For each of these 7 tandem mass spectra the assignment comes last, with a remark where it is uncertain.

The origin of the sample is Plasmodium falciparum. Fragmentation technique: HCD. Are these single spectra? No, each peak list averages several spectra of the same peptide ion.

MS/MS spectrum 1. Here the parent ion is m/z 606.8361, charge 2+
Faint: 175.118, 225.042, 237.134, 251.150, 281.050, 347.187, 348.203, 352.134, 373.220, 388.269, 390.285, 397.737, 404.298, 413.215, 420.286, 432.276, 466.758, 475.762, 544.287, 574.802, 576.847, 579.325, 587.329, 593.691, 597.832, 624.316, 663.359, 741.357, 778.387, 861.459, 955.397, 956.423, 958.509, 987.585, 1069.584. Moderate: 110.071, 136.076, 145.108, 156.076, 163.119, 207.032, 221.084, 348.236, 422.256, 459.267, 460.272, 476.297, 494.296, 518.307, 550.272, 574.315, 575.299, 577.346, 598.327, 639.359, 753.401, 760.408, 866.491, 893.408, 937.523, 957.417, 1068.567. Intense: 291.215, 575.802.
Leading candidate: [+144.1021]-MALNYQGK[+144.1021], 99%
Monoisotopic mass: 1211.6576 Da; Explained intensity: 36%; Backbone bonds with an ion: 7 of 7
Annotation:
imm. Y: 136.076
cleaved tag: 145.108
y1: 291.215
b2: 347.187
y2: 348.236
a3: 432.276
y3-NH3: 459.267
b3: 460.272
y3: 476.297
b4: 574.315
p-H2O^2: 597.832
p-NH3^2: 598.327
y4: 639.359
y5: 753.401
y6: 866.491
y7: 937.523

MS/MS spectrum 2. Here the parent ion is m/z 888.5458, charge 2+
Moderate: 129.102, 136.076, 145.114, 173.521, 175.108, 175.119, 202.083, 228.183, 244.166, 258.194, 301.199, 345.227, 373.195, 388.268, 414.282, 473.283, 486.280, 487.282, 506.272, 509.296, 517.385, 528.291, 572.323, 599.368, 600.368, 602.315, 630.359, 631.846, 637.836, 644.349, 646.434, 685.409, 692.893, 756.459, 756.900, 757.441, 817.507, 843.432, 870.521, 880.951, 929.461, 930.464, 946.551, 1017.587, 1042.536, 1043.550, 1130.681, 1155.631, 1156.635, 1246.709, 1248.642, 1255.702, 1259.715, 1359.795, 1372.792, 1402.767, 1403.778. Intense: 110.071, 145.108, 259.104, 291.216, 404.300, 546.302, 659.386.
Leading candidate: [+144.1021]-K[+144.1021]LSAEEALEILK[+144.1021], 99%
Monoisotopic mass: 1775.0770 Da; Explained intensity: 31%; Backbone bonds with an ion: 9 of 11
Annotation:
cleaved tag: 145.108
y1: 291.216
y2: 404.300
b7^2: 509.296
y3: 517.385
b9^2: 630.359
y4: 646.434
b5: 817.507
b6: 946.551
b7: 1017.587
b8: 1130.681
y10: 1246.709
b9: 1259.715
y11: 1359.795
b10: 1372.792

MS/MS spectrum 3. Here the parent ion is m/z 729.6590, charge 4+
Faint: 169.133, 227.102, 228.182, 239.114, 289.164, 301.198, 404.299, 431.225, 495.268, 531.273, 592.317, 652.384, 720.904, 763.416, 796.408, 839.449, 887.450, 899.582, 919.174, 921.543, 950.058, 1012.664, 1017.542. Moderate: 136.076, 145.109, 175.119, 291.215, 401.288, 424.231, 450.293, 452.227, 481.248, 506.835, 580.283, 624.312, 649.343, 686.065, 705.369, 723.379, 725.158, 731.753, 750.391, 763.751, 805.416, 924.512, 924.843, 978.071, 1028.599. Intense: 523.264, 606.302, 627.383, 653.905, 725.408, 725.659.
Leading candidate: [+144.1021]-GSYATVHTGGFK[+144.1021]DFFLK[+144.1021]PELLR, 99%
Monoisotopic mass: 2914.6071 Da; Explained intensity: 82%; Backbone bonds with an ion: 13 of 21
Annotation:
imm. Y: 136.076
cleaved tag: 145.109
y1: 175.119
internal-PE: 227.102
internal-HT: 239.114
b2: 289.164
y3: 401.288
a3: 424.231
y6^2: 450.293
b3: 452.227
b8^2: 481.248
a4: 495.268
y7^2: 506.835
b4: 523.264
internal-GFK[+144.1021]D: 592.317
b5-H2O: 606.302
b5: 624.312
y5: 627.383
y14^3: 652.384
y9^2: 653.905
y15^3: 686.065
b6-H2O: 705.369
b6: 723.379
p-H2O^4: 725.158
p-NH3^4: 725.408
p-NH3^4 isotope: 725.659
y16^3: 731.753
b17^3: 763.751
b13-H2O^2: 796.408
b13^2: 805.416
y6: 899.582
y14^2: 978.071
y7: 1012.664
y15^2: 1028.599

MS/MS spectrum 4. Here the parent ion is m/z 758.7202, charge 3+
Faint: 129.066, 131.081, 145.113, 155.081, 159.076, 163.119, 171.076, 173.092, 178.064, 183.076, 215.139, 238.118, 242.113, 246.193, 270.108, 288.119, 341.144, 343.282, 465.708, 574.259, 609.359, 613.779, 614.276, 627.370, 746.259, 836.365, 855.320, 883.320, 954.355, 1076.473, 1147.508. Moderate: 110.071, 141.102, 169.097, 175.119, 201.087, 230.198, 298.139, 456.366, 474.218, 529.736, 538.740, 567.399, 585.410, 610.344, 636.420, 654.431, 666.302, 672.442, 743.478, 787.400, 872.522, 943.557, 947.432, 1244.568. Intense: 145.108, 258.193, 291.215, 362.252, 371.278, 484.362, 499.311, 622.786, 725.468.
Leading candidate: [+144.1021]-LIITSAEASPAEC[+57.0215]C[+57.0215]QHAK[+144.1021], 99%
Monoisotopic mass: 2273.1388 Da; Explained intensity: 90%; Backbone bonds with an ion: 17 of 17
Annotation:
imm. H: 110.071
internal-SA-CO: 131.081
internal-PA-CO: 141.102
cleaved tag: 145.108
internal-SA: 159.076
internal-PA: 169.097
internal-AE-CO: 173.092
internal-AE-H2O: 183.076
internal-AE: 201.087
internal-IT: 215.139
a1: 230.198
b1: 258.193
internal-SAE-H2O: 270.108
internal-SAE: 288.119
y1: 291.215
internal-PAE: 298.139
a2: 343.282
y2: 362.252
b2: 371.278
a3: 456.366
y6-NH3^2: 465.708
y6^2: 474.218
b3: 484.362
y3: 499.311
y7-H2O^2: 529.736
y7^2: 538.740
b4-H2O: 567.399
y8^2: 574.259
b4: 585.410
y4-H2O: 609.359
y4-NH3: 610.344
y9-H2O^2: 613.779
y9-NH3^2: 614.276
y9^2: 622.786
y4: 627.370
b5-H2O: 654.431
y10^2: 666.302
b5: 672.442
b6-H2O: 725.468
b6: 743.478
internal-PAEC[+57.0215]C[+57.0215]Q: 746.259
y5: 787.400
y14-H2O^2: 836.365
b7: 872.522
b8: 943.557
y6: 947.432
y7: 1076.473
y8: 1147.508
y9: 1244.568

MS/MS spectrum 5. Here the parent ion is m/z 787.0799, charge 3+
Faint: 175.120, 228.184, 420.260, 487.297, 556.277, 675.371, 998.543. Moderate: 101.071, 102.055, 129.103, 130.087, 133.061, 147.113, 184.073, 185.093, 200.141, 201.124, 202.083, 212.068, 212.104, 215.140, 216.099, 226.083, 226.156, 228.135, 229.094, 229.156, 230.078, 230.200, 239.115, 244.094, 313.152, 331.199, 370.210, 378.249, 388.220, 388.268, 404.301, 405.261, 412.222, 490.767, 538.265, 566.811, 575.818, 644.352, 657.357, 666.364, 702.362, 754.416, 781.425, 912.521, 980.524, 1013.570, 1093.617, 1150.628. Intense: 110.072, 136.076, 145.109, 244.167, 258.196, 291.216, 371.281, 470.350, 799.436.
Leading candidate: [+144.1021]-IIVTS[+79.9663]DENLHTLPSGAVGRR, 80% / [+144.1021]-IIVT[+79.9663]SDENLHTLPSGAVGRR, 20%
The site of the modification is ambiguous.
Annotation for the first candidate:
imm. E: 102.055
imm. H: 110.072
cleaved tag: 145.109
y1: 175.120
internal-PS: 185.093
internal-NL-CO: 200.141
internal-VT: 201.124
internal-TL: 215.140
internal-SGA: 216.099
internal-EN-H2O: 226.083
internal-NL: 228.135
a1: 230.200
internal-HT: 239.115
internal-EN: 244.094
y4^2: 244.167
b1: 258.196
b2: 371.281
b3: 470.350
y4: 487.297
y11-H2O^2: 566.811
y11^2: 575.818
b11-H3PO4^2: 675.371
p-H3PO4^3: 754.416
p-NH3^3: 781.425
y8: 799.436
y9: 912.521
b8-H3PO4: 998.543
y10: 1013.570
y11: 1150.628

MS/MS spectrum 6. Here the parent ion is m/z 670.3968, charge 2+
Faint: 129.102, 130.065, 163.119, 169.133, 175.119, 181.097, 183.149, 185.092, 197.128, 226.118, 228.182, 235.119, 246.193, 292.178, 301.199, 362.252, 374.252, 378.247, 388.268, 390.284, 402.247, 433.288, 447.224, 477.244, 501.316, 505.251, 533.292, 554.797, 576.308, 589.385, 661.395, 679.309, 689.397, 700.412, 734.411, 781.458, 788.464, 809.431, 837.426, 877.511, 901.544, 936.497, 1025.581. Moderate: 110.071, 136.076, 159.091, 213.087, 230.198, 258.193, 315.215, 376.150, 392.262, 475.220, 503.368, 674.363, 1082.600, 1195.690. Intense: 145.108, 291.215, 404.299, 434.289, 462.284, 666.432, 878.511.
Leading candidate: [+144.1021]-IGFPDYVIK[+144.1021], 99%
Monoisotopic mass: 1338.7791 Da; Explained intensity: 75%; Backbone bonds with an ion: 8 of 8
Annotation:
imm. Y: 136.076
cleaved tag: 145.108
internal-PD-CO: 185.092
internal-PD: 213.087
a1: 230.198
b1: 258.193
y1: 291.215
b2: 315.215
internal-PDY: 376.150
y2: 404.299
a3: 434.289
b3: 462.284
internal-PDYV: 475.220
y3: 503.368
y8-NH3^2: 533.292
p-H2O^2: 661.395
y4: 666.432
b5: 674.363
y5: 781.458
a6: 809.431
b6: 837.426
y6: 878.511
b7: 936.497
y7: 1025.581
y8: 1082.600

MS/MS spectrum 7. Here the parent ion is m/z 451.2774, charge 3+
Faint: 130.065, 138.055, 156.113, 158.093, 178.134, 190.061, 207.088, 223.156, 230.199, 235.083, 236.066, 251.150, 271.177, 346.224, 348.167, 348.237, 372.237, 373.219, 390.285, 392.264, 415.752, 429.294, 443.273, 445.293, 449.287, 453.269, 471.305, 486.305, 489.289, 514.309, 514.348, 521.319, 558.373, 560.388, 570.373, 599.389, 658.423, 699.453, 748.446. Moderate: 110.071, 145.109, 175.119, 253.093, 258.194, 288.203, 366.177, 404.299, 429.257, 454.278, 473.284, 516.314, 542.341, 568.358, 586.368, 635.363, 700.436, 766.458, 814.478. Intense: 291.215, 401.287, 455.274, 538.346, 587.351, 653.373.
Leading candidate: [+144.1021]-INTLIDHIIR, 99%
Monoisotopic mass: 1350.8105 Da; Explained intensity: 59%; Backbone bonds with an ion: 9 of 9
Annotation:
imm. H: 110.071
cleaved tag: 145.109
y1-NH3: 158.093
y1: 175.119
internal-HI-CO: 223.156
a1: 230.199
internal-HI: 251.150
internal-DH: 253.093
b1: 258.194
y2-NH3: 271.177
y2: 288.203
internal-IDH: 366.177
b2: 372.237
y3: 401.287
a3: 445.293
b3-H2O: 455.274
b3: 473.284
y4-NH3: 521.319
y4: 538.346
a4: 558.373
b4-H2O: 568.358
b4: 586.368
y5-H2O: 635.363
y5: 653.373
b5: 699.453
y6-H2O: 748.446
y6: 766.458
b6: 814.478